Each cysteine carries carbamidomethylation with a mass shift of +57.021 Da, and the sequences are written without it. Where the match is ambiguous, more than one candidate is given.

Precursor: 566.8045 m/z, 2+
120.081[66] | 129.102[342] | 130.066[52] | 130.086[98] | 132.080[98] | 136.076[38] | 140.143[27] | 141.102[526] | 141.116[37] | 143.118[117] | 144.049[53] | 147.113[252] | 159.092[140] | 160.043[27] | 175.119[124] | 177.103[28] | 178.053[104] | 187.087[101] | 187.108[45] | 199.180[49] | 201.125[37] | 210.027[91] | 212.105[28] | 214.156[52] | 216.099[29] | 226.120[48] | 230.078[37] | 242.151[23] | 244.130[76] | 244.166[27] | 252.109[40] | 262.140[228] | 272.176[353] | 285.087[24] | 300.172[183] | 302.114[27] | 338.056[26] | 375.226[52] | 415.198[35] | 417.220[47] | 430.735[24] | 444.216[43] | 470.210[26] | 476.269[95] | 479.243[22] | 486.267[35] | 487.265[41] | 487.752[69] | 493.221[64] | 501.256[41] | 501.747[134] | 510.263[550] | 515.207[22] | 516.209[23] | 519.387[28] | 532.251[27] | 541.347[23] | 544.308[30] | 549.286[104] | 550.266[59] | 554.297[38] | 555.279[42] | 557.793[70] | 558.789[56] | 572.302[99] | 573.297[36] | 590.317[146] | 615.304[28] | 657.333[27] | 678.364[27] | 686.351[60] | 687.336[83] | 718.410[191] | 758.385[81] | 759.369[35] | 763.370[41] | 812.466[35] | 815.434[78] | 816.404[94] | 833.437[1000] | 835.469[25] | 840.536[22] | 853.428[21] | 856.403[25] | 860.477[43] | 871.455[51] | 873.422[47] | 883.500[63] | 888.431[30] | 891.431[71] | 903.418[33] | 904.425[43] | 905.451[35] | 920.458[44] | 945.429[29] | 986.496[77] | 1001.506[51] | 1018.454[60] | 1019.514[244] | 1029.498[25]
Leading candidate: LWDKNTLDK
Probability correct: 0.99
Alternatives: none in contention
Modifications: none; Formula: C51H81N13O16; Theoretical neutral mass: 1131.5924 Da; Precursor error: +1.8 ppm; Intensity explained: 57%; Cleavages seen: 8 of 8; Measured neutral mass: 1131.594 Da; Residues the ladder does not order: none
Fragment matches: y7 = 833.437, y8^2 = 510.263, a2 = 272.176, y1-H2O = 129.102, y1 = 147.113, y8 = 1019.514, y2 = 262.140, y6 = 718.410, b2 = 300.172, y5 = 590.317, immonium W = 159.092, y8-NH3^2 = 501.747, y5-H2O = 572.302, y1-NH3 = 130.086, y4 = 476.269, y7-NH3 = 816.404, b6 = 758.385, y7-H2O = 815.434, b8 = 986.496, y2-H2O = 244.130, precursor-H2O^2 = 557.793, y3 = 375.226, y8-H2O = 1001.506, y7^2 = 417.220, y8-H2O^2 = 501.256, b3 = 415.198, internal NT = 216.099, b5 = 657.333, internal WD = 302.114

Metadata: The protease here was trypsin. Tandem mass spectra were obtained on LTQ Orbitrap Elite by means of HCD fragmentation.